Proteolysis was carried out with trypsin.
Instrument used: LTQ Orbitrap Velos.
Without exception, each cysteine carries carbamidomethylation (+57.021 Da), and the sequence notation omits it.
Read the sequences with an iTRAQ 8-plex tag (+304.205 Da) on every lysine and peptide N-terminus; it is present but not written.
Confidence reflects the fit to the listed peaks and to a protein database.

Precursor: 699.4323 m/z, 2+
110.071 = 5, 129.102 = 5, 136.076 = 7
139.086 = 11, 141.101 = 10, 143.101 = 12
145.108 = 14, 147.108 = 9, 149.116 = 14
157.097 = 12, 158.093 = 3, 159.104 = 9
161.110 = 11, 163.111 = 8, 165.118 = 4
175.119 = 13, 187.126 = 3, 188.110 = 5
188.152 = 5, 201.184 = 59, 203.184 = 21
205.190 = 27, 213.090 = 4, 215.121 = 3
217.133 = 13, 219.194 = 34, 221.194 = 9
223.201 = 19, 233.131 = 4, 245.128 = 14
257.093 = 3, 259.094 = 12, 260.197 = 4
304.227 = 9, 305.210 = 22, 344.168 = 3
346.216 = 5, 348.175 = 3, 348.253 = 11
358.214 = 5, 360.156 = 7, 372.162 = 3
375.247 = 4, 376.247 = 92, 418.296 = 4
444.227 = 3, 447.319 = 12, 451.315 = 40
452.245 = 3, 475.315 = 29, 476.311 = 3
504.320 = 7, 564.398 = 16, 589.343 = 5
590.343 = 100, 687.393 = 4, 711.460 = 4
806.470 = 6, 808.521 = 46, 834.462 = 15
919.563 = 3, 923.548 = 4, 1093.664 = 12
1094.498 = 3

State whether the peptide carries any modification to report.
No modification to report.

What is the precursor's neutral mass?
1396.850 Da, from (m/z − 1.00728) × 2.

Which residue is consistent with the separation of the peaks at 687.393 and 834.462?
gap=147.069; residue=phenylalanine (F); residue mass=147.068

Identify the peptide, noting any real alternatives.
1. AVDPFLK - 0.99

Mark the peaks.
590.343 [b3], 376.247 [b1], 808.521 [y4], 451.315 [y1], 475.315 [b2], 305.210 [tag ion], 564.398 [y2], 834.462 [b5], 245.128 [internal-PF], 217.133 [internal-PF-28], 447.319 [a2], 348.253 [a1], 360.156 [internal-DPF], 806.470 [a5], 711.460 [y3], 687.393 [b4], 923.548 [y5]

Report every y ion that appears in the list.
y1, y2, y3, y4 and y5.

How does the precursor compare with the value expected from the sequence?
A theoretical m/z of 699.4343 puts the error at -2.8 ppm.